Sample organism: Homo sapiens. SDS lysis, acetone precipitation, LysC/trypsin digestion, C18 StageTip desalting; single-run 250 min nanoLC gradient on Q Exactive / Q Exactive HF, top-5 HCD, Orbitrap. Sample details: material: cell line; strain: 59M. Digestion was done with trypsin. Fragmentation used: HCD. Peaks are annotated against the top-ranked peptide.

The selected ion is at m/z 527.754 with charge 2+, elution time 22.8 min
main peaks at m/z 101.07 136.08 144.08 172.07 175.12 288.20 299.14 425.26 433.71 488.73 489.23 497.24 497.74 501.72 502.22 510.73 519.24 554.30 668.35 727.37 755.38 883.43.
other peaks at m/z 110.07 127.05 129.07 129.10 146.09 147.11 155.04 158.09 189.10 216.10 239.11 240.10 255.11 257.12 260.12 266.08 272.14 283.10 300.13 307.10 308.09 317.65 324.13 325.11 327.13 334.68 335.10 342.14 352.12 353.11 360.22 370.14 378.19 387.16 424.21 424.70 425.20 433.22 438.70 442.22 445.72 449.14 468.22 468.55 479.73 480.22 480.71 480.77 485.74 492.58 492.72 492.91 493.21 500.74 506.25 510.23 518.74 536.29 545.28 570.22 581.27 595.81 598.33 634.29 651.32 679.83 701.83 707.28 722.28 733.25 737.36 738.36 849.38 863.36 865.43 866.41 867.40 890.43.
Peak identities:
* 101.07 = imm Q
* 110.07 = imm H
* 144.08 = a1
* 158.09 = y1-NH3
* 172.07 = b1
* 175.12 = y1
* 216.10 = int(QS)
* 272.14 = a2
* 283.10 = b2-NH3
* 288.20 = y2
* 300.13 = b2
* 334.68 = y5++
* 370.14 = b3-NH3
* 378.19 = y6++
* 387.16 = b3
* 425.26 = y3
* 433.22 = y7-H2O++
* 433.71 = y7-NH3++
* 442.22 = y7++
* 519.24 = parent-NH3++
* 536.29 = y4-H2O
* 554.30 = y4
* 651.32 = y5-NH3
* 668.35 = y5
* 737.36 = y6-H2O
* 738.36 = y6-NH3
* 755.38 = y6
* 863.36 = b7-NH3
* 865.43 = y7-H2O
* 866.41 = y7-NH3
* 883.43 = y7
Suggested sequence: (carb)-QQSNEHLR, near certain
Modifications: carbamylation on the N-terminus | Chemical formula: C41H67N17O16 | Backbone bonds with an ion: 7 of 7 | From protein: Alpha-actinin-4 (ACTN4, O43707) | Location: 644-651 | Taxon: Homo sapiens | Observed mass: 1053.493 Da | Order not shown by the fragments: none